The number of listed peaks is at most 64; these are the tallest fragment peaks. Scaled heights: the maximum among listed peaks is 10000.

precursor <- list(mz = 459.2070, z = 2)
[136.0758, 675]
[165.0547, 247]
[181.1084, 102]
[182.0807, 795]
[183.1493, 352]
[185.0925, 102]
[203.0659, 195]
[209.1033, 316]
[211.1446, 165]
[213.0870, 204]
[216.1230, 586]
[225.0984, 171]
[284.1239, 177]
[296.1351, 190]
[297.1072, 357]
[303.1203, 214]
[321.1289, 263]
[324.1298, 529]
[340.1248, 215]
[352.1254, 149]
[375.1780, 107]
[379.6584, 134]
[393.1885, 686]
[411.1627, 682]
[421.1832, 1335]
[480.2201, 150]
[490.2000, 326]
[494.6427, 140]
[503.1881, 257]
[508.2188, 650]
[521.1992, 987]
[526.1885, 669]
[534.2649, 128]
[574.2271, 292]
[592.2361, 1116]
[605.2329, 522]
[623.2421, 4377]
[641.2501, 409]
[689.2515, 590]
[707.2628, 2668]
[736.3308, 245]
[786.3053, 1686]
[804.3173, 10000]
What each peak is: [(182.08, "y1 +Y"), (297.11, "y2 +D"), (521.20, "y4 +HS"), (592.24, "y5 +A"), (707.26, "y6 +D"), (804.32, "y7 +P"), (211.14, "b2 +LP"), (534.26, "b5 +DAH"), (736.33, "b7 +SD"), (503.19, "y4-H2O"), (574.23, "y5-H2O"), (689.25, "y6-H2O"), (786.31, "y7-H2O"), (183.15, "a2"), (181.11, "internal AH-CO"), (185.09, "internal PD-CO"), (203.07, "internal SD"), (209.10, "internal AH"), (213.09, "internal PD"), (225.10, "internal HS"), (284.12, "internal PDA"), (296.14, "internal AHS"), (324.13, "internal DAH"), (340.12, "internal HSD"), (411.16, "internal DAHS"), (421.18, "internal PDAH"), (508.22, "internal PDAHS"), (623.24, "internal PDAHSD"), (136.08, "imm. Y")]
Suggested sequence: LPDAHSDY, confident
Modified residues: none
Elemental formula: C40H56N10O15
Calculated monoisotopic mass: 916.3927 Da
Mass error: +7.4 ppm
Bond coverage: 7 of 7
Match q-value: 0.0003
Protein: RNA-binding protein 14 (RBM14, Q96PK6)
Protein positions: 638-645
Species: Homo sapiens
Order not fixed by the main ion series: none

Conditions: Origin (species): Homo sapiens. Experimental condition: strain: C1R.B*35:01; material: B-lymphoblastoid cells; genotype: transfected with HLA-B*35:01; treatment: uninfected; extract: HLA class I peptides immunopurified with W6/32 antibody; fraction: pool 8. Was there a digestion step? No, the peptides were measured without protease treatment. The instrument used was Q Exactive.